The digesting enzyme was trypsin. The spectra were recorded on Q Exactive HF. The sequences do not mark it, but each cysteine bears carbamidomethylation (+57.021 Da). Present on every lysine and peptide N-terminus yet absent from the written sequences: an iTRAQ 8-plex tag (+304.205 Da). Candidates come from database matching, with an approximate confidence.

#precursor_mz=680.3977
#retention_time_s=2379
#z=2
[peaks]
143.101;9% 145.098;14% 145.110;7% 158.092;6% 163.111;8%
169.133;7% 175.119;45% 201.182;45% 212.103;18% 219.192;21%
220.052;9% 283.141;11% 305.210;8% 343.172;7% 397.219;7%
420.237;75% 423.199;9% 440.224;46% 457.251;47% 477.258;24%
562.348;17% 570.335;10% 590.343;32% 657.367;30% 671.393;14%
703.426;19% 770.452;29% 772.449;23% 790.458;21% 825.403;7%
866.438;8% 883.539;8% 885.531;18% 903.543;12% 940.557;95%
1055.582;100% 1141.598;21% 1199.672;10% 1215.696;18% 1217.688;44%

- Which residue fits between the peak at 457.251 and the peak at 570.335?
  The separation is 113.084, consistent with leucine or isoleucine (L/I) at residue mass 113.084.

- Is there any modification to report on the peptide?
  The answer is no.

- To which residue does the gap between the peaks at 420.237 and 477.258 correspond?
  Between the peaks lies a gap of 57.021, matching glycine (G), for which the residue mass is 57.021.

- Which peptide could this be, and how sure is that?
  * DGLLSIPNAR (99%)

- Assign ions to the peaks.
  y1: 175.119
y4: 457.251
y5: 570.335
y6: 657.367
y7: 770.452
y8: 883.539
y9: 940.557
b1: 420.237
b2: 477.258
b3: 590.343
b4: 703.426
b5: 790.458
b6: 903.543
y1-17: 158.092
y3-17: 343.172
y4-17: 440.224
b5-18: 772.449
b6-18: 885.531
a3: 562.348
parent-18(2+): 671.393
internal PN: 212.103
internal PNA: 283.141
whole tag: 305.210

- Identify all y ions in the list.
  y1, y4, y5, y6, y7, y8 and y9.

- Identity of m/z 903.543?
  m/z: 903.543 | Ion: b6 | Description: the first 6 residues (DGLLSI), charge 1+

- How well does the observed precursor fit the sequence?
  We calculate m/z 680.3985, so the error is -1.2 ppm.

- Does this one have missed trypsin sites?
  It has none.